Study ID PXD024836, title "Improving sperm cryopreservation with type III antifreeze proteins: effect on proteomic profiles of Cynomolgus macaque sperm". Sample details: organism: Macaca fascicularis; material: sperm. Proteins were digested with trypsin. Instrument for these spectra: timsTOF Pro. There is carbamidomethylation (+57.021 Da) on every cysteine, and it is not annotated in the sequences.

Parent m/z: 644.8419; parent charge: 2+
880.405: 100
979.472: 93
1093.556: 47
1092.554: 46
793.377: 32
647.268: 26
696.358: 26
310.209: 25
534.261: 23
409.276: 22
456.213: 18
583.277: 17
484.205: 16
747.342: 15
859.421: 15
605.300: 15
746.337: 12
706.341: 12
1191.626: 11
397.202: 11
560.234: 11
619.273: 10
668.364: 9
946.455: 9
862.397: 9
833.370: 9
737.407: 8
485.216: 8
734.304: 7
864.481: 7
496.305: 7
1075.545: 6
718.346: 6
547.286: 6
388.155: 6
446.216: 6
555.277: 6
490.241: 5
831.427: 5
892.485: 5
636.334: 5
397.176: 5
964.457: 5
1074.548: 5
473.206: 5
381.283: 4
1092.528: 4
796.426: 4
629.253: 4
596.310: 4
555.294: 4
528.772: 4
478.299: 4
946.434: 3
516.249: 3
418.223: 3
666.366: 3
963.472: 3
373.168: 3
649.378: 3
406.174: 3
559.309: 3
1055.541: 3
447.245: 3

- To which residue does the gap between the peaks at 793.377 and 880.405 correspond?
  A difference of 87.028 is observed; it matches serine (S), residue mass 87.032.

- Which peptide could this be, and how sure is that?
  {"PVIVSSTAHYSK": "very high, 99%"}

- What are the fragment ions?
  y(3): 397.202
y(4): 534.261
y(5): 605.300
y(6): 706.341
y(7): 793.377
y(8): 880.405
y(9): 979.472
y(9)²⁺: 490.241
y(10): 1092.554
y(11): 1191.626
y(11)²⁺: 596.310
b(3): 310.209
b(4): 409.276
b(5): 496.305
b(9): 892.485
b(10): 1055.541
y(4)-H2O: 516.249
y(8)-H2O: 862.397
y(10)-H2O: 1074.548
b(5)-H2O: 478.299
b(7)-H2O: 666.366
b(8)-H2O: 737.407
a(4): 381.283
a(9): 864.481
precursor-NH3²⁺: 636.334
int HYS: 388.155
int STAH: 397.176
int TAHY: 473.206
y(10)-H2O 13C: 1075.545
y(10) 13C: 1093.556

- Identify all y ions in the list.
  y3, y4, y5, y6, y7, y8, y9, y10 and y11.

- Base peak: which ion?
  The annotation at m/z 880.405 is y(8), which stands for the last 8 residues (SSTAHYSK), charge 1+.